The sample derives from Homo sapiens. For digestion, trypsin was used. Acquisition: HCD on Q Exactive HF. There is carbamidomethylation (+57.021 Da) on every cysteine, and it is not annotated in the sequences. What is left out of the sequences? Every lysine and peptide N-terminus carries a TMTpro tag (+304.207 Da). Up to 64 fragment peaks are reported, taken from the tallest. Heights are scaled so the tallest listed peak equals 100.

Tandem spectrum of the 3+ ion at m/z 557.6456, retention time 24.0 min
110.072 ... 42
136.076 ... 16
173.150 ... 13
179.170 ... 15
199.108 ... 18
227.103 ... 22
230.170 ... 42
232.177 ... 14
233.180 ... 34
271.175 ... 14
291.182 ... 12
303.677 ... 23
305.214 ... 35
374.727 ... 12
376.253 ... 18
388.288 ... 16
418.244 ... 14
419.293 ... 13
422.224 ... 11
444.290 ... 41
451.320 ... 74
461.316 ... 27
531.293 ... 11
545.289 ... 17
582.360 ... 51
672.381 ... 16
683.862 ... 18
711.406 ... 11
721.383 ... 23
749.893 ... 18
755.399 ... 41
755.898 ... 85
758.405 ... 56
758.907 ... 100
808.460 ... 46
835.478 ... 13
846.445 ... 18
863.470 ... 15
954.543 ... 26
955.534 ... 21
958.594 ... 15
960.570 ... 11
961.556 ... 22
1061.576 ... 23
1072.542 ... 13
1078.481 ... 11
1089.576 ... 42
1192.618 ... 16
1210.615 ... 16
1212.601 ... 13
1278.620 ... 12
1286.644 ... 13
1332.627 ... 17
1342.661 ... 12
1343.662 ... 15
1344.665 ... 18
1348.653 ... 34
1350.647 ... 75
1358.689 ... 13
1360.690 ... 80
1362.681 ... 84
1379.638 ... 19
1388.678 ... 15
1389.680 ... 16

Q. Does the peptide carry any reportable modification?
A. No, none to report.

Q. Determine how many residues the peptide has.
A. Its length is 9 residues.

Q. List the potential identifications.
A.
1. RPMSSPEMK	98%

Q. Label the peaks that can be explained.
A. 451.32: y1, 582.36: y2, 711.41: y3, 808.46: y4, 1210.62: y8, 461.32: b1, 863.47: b5, 1089.58: b7, 545.29: b7++, 1192.62: y8-H2O, 271.18: b2-NH3++, 672.38: b3-NH3, 846.45: b5-NH3, 1072.54: b7-NH3, 835.48: a5, 1061.58: a7, 305.21: whole tag

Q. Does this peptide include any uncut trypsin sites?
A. There are none.